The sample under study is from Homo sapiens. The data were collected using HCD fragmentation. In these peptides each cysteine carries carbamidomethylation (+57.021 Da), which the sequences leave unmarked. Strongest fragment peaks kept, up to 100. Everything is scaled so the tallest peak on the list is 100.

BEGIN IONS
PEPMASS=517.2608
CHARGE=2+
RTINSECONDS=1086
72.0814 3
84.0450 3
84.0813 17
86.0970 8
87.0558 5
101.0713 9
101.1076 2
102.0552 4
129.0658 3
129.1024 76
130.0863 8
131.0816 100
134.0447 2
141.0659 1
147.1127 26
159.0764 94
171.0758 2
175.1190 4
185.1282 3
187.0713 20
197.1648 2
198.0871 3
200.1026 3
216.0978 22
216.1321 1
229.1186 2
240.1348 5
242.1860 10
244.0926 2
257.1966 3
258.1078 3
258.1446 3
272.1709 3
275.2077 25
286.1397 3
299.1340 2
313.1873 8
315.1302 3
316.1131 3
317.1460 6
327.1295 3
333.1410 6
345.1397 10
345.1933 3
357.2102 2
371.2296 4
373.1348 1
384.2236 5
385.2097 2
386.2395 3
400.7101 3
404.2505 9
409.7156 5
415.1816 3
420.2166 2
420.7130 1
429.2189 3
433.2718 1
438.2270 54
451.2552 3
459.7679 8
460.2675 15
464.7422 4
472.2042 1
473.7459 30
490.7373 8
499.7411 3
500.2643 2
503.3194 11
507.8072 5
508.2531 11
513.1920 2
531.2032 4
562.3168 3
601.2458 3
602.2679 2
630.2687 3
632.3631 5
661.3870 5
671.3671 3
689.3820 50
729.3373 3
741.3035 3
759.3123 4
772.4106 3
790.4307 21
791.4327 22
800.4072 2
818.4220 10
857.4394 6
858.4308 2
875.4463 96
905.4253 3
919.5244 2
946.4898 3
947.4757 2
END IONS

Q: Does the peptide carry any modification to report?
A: No, none.

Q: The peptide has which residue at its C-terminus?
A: Lysine, symbol K.

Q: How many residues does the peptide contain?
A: 10 amino acid residues.

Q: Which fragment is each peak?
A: y1 +K (147.1127), y2 +K (275.2077), y3 +E (404.2505), y4 +V (503.3194), y5 +E (632.3631), y6 +G (689.3820), y6++ (345.1933), y7 +E (818.4220), y7++ (409.7156), y8 +G (875.4463), y8++ (438.2270), y9 +A (946.4898), y9++ (473.7459), b2 +SA (159.0764), b3 +G (216.0978), b4 +E (345.1397), b6 +GE (531.2032), b7 +V (630.2687), b8 +E (759.3123), y1-H2O (129.1024), y1-NH3 (130.0863), y2-H2O (257.1966), y3-H2O (386.2395), y6-H2O (671.3671), y7-H2O (800.4072), y7-H2O++ (400.7101), y8-H2O (857.4394), y8-H2O++ (429.2189), y9-H2O++ (464.7422), b2-H2O (141.0659), b3-H2O (198.0871), b4-H2O (327.1295), b6-H2O (513.1920), b8-H2O (741.3035), a2 (131.0816), a4 (317.1460), precursor-H2O++ (508.2531), internal-AG-CO (101.0713), internal-AG (129.0658), internal-GE (187.0713), internal-EV (229.1186), internal-EK-H2O (240.1348), internal-GEG (244.0926), internal-AGE (258.1078), internal-EK (258.1446), internal-GEV (286.1397), internal-AGEG (315.1302), internal-EGE (316.1131), internal-VEK (357.2102), internal-GEGE (373.1348), internal-EGEV (415.1816), imm(V) (72.0814), imm(E-H2O) (84.0450), imm(K-NH3) (84.0813), imm(K) (101.1076), imm(E) (102.0552)

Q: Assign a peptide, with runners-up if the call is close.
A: SAGEGEVEKK, 99%

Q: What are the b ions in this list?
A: b2, b3, b4, b6, b7 and b8.

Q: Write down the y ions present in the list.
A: y1, y2, y3, y4, y5, y6, y7, y8 and y9.

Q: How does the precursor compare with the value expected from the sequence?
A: theoretical_mz=517.2617; error=-1.6 ppm.

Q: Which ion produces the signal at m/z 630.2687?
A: The signal at m/z 630.2687 corresponds to b7, namely the first 7 residues (SAGEGEV), charge 1+.